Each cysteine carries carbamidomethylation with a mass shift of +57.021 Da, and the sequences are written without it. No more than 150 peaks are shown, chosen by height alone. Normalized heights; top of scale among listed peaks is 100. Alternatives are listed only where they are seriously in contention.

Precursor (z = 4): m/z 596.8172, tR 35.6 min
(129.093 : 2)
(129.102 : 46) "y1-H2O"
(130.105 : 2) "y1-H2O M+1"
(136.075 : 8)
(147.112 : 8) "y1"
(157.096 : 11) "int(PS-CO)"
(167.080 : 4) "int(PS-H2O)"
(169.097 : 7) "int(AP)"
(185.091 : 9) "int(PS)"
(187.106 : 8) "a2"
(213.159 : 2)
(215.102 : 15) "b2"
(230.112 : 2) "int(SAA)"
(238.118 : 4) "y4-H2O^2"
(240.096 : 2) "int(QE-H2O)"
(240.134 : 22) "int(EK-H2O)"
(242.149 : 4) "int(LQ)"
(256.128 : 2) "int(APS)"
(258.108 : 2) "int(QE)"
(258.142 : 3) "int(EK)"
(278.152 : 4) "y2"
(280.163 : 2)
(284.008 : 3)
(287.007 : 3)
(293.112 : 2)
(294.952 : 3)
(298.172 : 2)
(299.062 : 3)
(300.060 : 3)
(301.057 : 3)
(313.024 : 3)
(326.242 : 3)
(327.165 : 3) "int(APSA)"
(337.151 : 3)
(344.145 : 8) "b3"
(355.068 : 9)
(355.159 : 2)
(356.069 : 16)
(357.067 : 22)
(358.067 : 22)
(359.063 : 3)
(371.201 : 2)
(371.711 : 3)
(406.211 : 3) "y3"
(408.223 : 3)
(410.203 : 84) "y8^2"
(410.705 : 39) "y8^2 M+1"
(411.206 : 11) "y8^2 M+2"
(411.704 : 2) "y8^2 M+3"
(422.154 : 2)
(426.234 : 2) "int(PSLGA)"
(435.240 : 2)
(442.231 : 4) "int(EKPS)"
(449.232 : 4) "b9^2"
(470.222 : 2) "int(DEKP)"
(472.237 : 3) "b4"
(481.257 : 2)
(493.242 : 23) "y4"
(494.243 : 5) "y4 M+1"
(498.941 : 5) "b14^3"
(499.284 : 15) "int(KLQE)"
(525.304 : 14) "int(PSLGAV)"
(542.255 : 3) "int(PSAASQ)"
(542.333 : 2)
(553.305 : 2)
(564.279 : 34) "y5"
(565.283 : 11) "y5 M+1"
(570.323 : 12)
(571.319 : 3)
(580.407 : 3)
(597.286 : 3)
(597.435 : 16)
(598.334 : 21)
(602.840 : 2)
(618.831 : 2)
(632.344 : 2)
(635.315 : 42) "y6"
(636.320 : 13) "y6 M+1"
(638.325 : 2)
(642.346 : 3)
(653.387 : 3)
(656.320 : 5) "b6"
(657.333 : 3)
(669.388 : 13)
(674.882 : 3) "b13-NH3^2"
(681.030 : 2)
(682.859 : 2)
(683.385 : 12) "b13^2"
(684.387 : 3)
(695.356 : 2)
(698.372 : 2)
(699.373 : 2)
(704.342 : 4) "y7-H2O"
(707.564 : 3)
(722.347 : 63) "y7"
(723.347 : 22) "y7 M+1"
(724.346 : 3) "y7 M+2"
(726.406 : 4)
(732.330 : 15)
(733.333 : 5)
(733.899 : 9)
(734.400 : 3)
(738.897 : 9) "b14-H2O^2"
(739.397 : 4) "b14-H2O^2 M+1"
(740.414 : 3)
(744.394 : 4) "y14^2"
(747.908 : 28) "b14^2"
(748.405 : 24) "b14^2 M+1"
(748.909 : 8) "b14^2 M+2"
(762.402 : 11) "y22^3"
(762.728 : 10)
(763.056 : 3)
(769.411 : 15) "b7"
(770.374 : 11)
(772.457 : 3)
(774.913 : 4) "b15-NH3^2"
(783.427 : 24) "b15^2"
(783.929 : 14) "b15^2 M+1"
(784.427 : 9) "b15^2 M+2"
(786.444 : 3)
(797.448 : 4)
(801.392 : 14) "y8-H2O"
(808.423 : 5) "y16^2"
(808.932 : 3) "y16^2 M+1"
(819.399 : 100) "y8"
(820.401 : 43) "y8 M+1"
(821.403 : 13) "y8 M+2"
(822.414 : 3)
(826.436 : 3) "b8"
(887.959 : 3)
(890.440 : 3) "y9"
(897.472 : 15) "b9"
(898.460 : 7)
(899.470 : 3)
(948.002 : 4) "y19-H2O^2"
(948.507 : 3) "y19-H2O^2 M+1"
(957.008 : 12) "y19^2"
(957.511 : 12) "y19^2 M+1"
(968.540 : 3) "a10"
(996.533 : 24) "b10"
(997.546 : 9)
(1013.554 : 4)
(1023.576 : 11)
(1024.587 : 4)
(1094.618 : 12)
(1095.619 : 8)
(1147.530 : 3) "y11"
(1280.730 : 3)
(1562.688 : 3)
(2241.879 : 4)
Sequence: VDEKPSLGAVKLQEAPSAASQMK (confidence 99%)
Formula: C102H174N28O35S; Bond coverage: 20 of 22; Species: Homo sapiens; Neutral mass: 2383.240 Da

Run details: The biological source of the sample is Homo sapiens. The protease here was trypsin. Spectra were acquired by HCD fragmentation.